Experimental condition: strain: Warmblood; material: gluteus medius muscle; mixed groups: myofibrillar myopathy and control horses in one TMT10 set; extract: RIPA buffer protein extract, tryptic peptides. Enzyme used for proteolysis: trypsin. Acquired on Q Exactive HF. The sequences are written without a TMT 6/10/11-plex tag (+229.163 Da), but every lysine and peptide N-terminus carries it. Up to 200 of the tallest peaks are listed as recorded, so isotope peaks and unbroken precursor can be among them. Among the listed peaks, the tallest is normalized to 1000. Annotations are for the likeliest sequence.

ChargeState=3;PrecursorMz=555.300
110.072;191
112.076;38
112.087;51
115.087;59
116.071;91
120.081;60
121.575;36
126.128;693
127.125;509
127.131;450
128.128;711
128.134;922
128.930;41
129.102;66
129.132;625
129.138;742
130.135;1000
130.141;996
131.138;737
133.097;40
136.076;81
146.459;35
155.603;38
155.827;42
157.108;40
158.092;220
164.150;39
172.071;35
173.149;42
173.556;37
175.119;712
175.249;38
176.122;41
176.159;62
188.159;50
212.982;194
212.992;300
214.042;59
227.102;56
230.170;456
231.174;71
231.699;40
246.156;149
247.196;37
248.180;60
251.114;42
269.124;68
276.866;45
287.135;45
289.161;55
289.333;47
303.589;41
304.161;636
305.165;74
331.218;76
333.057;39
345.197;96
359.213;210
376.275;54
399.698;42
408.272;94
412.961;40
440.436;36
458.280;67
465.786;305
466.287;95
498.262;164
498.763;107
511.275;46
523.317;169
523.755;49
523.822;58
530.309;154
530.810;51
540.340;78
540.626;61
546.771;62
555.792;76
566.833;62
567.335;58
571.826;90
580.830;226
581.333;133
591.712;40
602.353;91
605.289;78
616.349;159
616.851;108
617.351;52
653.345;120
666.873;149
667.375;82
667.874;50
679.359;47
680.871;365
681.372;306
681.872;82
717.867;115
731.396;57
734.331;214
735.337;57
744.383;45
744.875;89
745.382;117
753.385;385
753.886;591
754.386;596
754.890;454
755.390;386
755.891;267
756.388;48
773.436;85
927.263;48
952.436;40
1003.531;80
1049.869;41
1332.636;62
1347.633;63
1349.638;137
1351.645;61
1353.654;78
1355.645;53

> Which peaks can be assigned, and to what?
112.087 (imm. R-NH3); 126.128 (reporter); 127.125 (reporter); 127.131 (reporter); 128.128 (reporter); 128.134 (reporter); 129.132 (reporter); 129.138 (reporter); 130.135 (reporter); 130.141 (reporter); 131.138 (reporter); 157.108 (y_1-H2O); 158.092 (y_1-NH3); 175.119 (y_1); 176.122 (y_1 M+1); 230.170 (cleaved tag); 231.174 (cleaved tag M+1); 287.135 (y_2-NH3); 304.161 (y_2); 305.165 (y_2 M+1); 331.218 (a_1); 359.213 (b_1); 408.272 (b_3²⁺); 458.280 (b_2); 465.786 (b_4²⁺); 466.287 (b_4²⁺ M+1); 530.309 (b_5²⁺); 530.810 (b_5²⁺ M+1); 571.826 (b_6-H2O²⁺); 580.830 (b_6²⁺); 581.333 (b_6²⁺ M+1); 605.289 (y_5); 616.349 (b_7²⁺); 616.851 (b_7²⁺ M+1); 617.351 (b_7²⁺ M+2); 653.345 (y_9²⁺); 680.871 (b_8²⁺); 681.372 (b_8²⁺ M+1); 681.872 (b_8²⁺ M+2); 734.331 (y_6); 735.337 (y_6 M+1)

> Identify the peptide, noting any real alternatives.
#1 EVKDETAEER, 99%

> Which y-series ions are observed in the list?
y1, y2, y5, y6 and y9.

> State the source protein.
E3 ubiquitin-protein ligase RNF123 (RNF123, F6TXP6), residues 471 to 480.